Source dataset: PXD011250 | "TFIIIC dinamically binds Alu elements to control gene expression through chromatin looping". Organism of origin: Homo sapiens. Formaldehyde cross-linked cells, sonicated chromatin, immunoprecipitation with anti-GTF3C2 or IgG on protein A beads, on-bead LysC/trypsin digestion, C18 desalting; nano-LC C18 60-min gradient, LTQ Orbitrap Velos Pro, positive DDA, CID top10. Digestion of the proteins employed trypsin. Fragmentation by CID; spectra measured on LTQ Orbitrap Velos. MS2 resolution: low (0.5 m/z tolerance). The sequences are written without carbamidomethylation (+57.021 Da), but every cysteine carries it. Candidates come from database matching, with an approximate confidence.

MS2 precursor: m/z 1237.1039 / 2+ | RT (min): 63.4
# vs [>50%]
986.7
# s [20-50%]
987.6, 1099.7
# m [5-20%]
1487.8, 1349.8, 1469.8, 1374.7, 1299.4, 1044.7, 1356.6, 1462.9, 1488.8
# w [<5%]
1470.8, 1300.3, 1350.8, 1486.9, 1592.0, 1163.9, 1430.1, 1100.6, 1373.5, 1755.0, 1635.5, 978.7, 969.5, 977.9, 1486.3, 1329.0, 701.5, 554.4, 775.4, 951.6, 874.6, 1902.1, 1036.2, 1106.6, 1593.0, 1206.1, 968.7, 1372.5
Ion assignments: 775.4 is y6+, 986.7 is y8+, 1099.7 is y9+, 1349.8 is y11+, 1462.9 is y12+, 1592.0 is y13+, 1755.0 is y14+, 1902.1 is y15+, 1044.7 is y17++, 1374.7 is b11+, 1487.8 is b12+, 969.5 is y8-NH3+, 554.4 is b5-H2O+, 701.5 is b6-H2O+, 1106.6 is b9-H2O+, 1356.6 is b11-H2O+, 1469.8 is b12-H2O+, 987.6 is y8+ 13C, 1100.6 is y9+ 13C, 1350.8 is y11+ 13C, 1488.8 is b12+ 13C, 1593.0 is y13+ 13C
Interpretation: EQQN(+0.98)AFYEILHLPNLTEEQR
Certainty: favoured
Alternative assignments: EQ(+0.98)QNAFYEILHLPNLTEEQR (outside chance); EQQ(+0.98)NAFYEILHLPNLTEEQR (outside chance)
Protein match: Immunoglobulin G-binding protein A (spa, P38507); Protein positions: 277-296; Taxon: Staphylococcus aureus; Precursor neutral mass: 2472.193 Da